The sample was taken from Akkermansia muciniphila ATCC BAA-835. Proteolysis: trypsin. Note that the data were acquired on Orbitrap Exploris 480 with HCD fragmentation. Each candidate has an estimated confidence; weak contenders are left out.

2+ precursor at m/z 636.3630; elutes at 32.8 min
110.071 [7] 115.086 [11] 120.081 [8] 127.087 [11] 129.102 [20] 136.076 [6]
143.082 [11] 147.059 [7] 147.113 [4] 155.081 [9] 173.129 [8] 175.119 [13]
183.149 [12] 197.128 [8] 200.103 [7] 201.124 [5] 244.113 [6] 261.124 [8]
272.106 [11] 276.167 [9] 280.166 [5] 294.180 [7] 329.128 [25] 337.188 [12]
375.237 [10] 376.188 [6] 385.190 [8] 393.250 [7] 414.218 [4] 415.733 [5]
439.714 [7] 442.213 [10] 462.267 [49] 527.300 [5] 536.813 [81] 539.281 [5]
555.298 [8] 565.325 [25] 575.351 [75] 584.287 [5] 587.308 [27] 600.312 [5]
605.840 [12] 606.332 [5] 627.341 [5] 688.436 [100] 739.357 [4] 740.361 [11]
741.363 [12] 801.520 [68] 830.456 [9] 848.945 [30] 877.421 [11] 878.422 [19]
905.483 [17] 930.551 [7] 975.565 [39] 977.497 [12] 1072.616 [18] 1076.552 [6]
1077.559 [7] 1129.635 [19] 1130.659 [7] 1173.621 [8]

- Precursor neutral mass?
  Result 1270.711 Da; calc: (m/z − 1.00728) × 2.

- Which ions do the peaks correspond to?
  y1 +R 175.119, y2 +T 276.167, y3 +V 375.237, y4 +S 462.267, y5 +L 575.351, y6 +L 688.436, y7 +L 801.520, y8 +C(pam) 975.565, y9 +P 1072.616, y9^2 536.813, y10 +G 1129.635, y10^2 565.325, b2 +AA 143.082, b3 +G 200.103, b6 +PC(pam)L 584.287, a2 115.086, internal GP-CO 127.087, internal GP 155.081, internal LS-CO 173.129, internal LS 201.124, internal PC(pam)-CO 244.113, internal PC(pam) 272.106, internal GPC(pam) 329.128, internal PC(pam)L 385.190, internal GPC(pam)L 442.213

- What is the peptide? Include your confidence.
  {"AAGPC(pam)LLLSVTR": "90%"}

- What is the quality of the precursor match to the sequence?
  A theoretical m/z of 636.3606 puts the error at +3.7 ppm.

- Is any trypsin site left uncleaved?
  There are none.